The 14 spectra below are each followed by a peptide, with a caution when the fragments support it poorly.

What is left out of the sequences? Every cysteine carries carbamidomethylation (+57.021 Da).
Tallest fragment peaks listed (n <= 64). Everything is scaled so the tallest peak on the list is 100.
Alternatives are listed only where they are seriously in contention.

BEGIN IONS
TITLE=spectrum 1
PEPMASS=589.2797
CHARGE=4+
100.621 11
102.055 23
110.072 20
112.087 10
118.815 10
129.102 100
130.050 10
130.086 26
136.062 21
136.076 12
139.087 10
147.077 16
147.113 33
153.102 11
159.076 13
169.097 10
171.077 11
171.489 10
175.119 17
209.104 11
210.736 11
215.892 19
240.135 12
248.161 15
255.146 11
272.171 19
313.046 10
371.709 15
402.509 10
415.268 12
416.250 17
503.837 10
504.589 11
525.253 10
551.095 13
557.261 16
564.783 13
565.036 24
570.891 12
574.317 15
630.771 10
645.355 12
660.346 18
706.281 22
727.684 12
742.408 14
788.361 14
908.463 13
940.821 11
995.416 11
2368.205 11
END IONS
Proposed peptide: unassigned
Observed mass: 2353.090 Da

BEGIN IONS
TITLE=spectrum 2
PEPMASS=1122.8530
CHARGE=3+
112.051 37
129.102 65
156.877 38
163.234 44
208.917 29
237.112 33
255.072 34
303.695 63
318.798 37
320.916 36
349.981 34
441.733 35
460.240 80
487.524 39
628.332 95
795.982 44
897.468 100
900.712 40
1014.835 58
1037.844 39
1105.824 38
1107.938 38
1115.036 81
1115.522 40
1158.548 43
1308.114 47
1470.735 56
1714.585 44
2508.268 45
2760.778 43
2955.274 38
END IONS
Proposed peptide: none found
Observed mass: 3365.537 Da

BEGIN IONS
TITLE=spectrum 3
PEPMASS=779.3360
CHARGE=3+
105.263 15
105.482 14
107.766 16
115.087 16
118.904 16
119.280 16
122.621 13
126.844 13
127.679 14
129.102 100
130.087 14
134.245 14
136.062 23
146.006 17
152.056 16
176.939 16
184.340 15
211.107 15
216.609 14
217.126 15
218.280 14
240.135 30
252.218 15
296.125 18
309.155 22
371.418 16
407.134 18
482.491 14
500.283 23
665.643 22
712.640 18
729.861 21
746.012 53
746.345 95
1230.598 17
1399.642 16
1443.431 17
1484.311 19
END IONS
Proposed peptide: none found
Observed mass: 2334.986 Da

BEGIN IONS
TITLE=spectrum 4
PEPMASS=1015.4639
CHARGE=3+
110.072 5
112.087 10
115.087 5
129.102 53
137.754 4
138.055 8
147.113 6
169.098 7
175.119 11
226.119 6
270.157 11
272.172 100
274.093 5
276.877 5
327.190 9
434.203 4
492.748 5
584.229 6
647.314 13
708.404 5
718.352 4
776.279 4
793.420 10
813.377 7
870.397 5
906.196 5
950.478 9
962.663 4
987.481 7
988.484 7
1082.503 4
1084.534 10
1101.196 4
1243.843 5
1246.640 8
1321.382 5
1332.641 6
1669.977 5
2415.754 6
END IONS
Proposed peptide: no confident match
Observed mass: 3043.370 Da

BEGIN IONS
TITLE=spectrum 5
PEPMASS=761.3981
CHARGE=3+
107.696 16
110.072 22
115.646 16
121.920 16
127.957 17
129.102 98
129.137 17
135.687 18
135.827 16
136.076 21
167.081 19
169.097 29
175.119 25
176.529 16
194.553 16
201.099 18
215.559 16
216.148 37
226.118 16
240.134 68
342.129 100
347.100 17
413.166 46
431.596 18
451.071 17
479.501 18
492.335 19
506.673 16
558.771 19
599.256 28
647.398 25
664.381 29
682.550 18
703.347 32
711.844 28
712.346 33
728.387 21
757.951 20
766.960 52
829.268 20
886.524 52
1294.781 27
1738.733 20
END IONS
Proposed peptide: not identified
Observed mass: 2281.172 Da

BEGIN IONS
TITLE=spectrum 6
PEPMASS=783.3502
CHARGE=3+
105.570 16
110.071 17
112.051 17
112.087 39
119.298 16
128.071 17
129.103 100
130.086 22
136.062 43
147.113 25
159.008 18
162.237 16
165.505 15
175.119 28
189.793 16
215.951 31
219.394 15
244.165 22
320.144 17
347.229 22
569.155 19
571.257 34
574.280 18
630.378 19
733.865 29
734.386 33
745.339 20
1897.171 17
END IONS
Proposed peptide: no peptide assigned
Observed mass: 2347.029 Da

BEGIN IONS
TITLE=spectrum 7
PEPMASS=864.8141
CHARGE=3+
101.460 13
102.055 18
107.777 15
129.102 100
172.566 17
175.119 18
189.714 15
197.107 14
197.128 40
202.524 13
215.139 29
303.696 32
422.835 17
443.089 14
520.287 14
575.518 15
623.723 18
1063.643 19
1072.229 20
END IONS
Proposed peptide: no reliable match
Observed mass: 2591.420 Da

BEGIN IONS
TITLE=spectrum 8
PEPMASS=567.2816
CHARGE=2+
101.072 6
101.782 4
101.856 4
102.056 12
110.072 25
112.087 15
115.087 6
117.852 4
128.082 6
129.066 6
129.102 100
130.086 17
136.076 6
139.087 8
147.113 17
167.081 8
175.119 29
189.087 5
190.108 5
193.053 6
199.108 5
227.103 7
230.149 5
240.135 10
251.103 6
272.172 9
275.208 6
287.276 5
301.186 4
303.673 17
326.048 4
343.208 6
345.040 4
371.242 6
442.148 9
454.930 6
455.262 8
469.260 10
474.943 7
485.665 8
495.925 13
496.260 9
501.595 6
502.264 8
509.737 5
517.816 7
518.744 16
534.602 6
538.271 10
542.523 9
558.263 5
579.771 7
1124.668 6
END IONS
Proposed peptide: unassigned
Observed mass: 1132.549 Da

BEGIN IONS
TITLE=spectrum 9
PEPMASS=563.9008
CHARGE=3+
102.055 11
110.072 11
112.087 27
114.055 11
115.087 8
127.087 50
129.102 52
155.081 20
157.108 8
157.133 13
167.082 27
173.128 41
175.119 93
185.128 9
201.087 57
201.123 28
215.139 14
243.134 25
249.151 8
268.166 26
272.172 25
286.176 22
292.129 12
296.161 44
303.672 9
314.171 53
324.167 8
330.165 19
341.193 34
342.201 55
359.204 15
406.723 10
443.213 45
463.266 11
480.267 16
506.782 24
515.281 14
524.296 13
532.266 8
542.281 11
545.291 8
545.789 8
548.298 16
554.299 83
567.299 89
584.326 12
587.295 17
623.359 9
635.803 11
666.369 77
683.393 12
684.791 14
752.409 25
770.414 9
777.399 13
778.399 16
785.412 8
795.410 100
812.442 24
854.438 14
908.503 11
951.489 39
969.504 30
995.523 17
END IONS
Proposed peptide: unidentified
Observed mass: 1688.681 Da

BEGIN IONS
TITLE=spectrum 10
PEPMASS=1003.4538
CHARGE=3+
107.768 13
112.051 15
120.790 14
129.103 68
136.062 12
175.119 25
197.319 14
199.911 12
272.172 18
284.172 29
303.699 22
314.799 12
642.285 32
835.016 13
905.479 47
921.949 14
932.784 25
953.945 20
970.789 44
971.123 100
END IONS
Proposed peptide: unidentified
Observed mass: 3007.340 Da

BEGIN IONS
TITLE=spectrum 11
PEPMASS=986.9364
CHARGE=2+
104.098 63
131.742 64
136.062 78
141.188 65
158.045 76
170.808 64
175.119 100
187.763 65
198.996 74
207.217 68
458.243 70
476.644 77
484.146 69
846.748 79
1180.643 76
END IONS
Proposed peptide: unidentified
Observed mass: 1971.858 Da

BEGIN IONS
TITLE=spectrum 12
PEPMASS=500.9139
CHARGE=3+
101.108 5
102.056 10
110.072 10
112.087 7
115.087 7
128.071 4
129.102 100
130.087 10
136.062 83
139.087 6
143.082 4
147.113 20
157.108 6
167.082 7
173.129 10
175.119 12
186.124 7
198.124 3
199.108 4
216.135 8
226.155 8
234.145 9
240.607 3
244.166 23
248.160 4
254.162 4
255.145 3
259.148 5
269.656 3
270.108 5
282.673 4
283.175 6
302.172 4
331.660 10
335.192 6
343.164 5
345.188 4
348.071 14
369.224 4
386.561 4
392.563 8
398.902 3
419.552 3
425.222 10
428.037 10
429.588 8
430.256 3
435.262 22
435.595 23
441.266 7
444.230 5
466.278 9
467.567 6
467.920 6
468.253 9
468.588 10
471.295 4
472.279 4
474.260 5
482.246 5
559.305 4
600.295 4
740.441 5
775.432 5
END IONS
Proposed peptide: no reliable match
Observed mass: 1499.720 Da

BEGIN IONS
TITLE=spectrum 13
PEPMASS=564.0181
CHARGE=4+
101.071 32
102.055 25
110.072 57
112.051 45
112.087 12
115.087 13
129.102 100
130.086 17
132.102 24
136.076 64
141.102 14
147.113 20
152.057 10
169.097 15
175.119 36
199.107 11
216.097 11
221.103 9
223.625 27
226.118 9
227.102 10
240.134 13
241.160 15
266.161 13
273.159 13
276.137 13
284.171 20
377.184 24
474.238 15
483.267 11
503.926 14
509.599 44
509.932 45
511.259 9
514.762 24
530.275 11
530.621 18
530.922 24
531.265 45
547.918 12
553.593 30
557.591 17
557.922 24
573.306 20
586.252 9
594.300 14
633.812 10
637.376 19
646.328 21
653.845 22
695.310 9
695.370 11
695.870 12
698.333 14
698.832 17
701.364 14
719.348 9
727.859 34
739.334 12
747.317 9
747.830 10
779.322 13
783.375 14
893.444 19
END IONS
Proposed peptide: M[Oxidation]KTPVQYSQQQNS[Phospho]PQKHK, probability 0.90 / M[Oxidation]KTPVQYS[Phospho]QQQNSPQKHK, probability 0.05
The fragments leave the site open.
Theoretical neutral mass: 2252.0409 Da
Error: +1.1 ppm
Observed mass: 2252.043 Da
Order not fixed by the main ion series: M1-K2, S8-S13, P14-K16
Peaks accounted for, assuming the first: y1 = 147.113; y2 = 284.171; y5 = 637.376; y11²⁺ = 695.310; b2 = 276.137; b3 = 377.184; b4 = 474.238; b5 = 573.306; b6 = 701.364; y1-H2O = 129.102; y1-NH3 = 130.086; y2-H2O = 266.161; y11-H3PO4²⁺ = 646.328; y12-H3PO4²⁺ = 727.859; imm Q = 101.071; imm H = 110.072; imm Y = 136.076

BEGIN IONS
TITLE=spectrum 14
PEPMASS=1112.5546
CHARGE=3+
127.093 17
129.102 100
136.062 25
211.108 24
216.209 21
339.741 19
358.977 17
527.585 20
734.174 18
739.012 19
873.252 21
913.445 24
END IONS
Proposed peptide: unassigned
Observed mass: 3334.642 Da

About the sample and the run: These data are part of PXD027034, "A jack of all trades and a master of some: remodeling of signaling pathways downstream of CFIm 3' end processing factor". Sample origin: Homo sapiens. Measured on Q Exactive HF.